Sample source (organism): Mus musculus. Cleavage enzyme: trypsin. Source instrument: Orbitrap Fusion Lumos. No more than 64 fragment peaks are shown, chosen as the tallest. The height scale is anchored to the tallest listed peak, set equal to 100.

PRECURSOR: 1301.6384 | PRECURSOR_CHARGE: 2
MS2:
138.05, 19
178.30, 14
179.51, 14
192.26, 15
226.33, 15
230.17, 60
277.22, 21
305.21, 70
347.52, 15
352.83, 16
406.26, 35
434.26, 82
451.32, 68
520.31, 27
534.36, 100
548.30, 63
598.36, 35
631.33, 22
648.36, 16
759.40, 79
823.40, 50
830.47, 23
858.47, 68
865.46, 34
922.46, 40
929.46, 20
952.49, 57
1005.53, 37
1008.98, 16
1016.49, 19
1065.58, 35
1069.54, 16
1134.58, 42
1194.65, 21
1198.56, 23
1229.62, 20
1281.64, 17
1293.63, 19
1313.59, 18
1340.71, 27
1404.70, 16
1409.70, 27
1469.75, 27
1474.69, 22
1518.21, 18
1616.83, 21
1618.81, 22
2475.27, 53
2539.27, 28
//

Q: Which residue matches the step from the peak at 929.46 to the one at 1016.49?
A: Gap 87.03: serine (S), residue mass 87.03.

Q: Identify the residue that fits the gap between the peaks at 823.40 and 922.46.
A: It works out to 99.06, which fits valine (V) (residue mass 99.07).

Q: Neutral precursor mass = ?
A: First m/z − 1.00728, then × 2: 2601.262 Da.

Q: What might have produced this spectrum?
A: [+304.2071]-ENM[+15.9949]QVFEFQLSSEDM[+15.9949]K[+304.2071] - 99%

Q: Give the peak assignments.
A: [(305.21, "tag ion"), (406.26, "a1"), (434.26, "b1"), (451.32, "y1"), (520.31, "a2"), (534.36, "y2-CH4SO"), (548.30, "b2"), (598.36, "y2"), (631.33, "b3-CH4SO"), (759.40, "b4-CH4SO"), (823.40, "b4"), (858.47, "b5-CH4SO"), (865.46, "y5-CH4SO"), (922.46, "b5"), (929.46, "y5"), (952.49, "y6-CH4SO"), (1005.53, "b6-CH4SO"), (1016.49, "y6"), (1065.58, "y7-CH4SO"), (1069.54, "b6"), (1134.58, "b7-CH4SO"), (1198.56, "b7"), (1281.64, "b8-CH4SO"), (1340.71, "y9-CH4SO"), (1404.70, "y9"), (1409.70, "b9-CH4SO"), (1469.75, "y10-CH4SO")]

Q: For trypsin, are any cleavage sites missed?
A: Zero missed sites.

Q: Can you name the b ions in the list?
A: b1, b2, b4, b5, b6 and b7.

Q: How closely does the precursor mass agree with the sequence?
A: Compared with the calculated m/z (1301.6367), the error amounts to +1.3 ppm.

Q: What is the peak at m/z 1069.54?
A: You are looking at b6 at m/z 1069.54, which corresponds to the first 6 residues (ENMQVF), charge 1+.